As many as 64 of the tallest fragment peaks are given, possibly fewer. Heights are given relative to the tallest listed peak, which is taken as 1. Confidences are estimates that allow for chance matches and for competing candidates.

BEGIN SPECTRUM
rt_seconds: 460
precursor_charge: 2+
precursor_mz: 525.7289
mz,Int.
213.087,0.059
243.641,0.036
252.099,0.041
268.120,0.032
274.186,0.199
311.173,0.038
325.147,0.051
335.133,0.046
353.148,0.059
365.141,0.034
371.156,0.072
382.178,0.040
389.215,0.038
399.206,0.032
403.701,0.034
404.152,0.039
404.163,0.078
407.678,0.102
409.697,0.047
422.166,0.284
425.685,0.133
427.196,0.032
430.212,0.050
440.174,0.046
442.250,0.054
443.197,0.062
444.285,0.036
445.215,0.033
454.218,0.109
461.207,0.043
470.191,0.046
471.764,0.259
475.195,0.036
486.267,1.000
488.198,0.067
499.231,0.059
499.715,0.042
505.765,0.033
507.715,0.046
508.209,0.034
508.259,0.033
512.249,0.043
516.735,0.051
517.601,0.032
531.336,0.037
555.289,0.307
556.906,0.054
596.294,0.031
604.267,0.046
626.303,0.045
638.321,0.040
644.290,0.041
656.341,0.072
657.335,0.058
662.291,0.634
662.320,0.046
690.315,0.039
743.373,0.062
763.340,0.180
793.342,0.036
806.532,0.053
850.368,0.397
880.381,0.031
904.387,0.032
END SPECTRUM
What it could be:
1) EASTC[+57.0215]P[+15.9949]DVR, probability 75%
Observed mass: 1049.443 Da
Fragment assignments: [(274.186, "y2"), (371.156, "b4-H2O"), (382.178, "y6++"), (389.215, "y3"), (425.685, "y7++"), (461.207, "y8++"), (644.290, "y5-H2O"), (662.291, "y5"), (763.340, "y6"), (850.368, "y7"), (904.387, "y8-NH3")]

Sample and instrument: organism=Bos taurus. The study examines the gut microbiome of a herd of rewilded cattle foraging on forest plants, grasses and seaweeds, using metagenomics, metaproteomics and plant DNA sequencing. Faecal samples from one collection period were analysed by metaproteomics to see which forages are digested and how microbial functions look. Sample conditions: material: feces; setting: rewilded free-ranging herd, forest and coastal foraging; extract: microbial cell protein, in-gel tryptic digest. The sample was digested using trypsin. Tandem mass spectra were obtained on timsTOF Pro.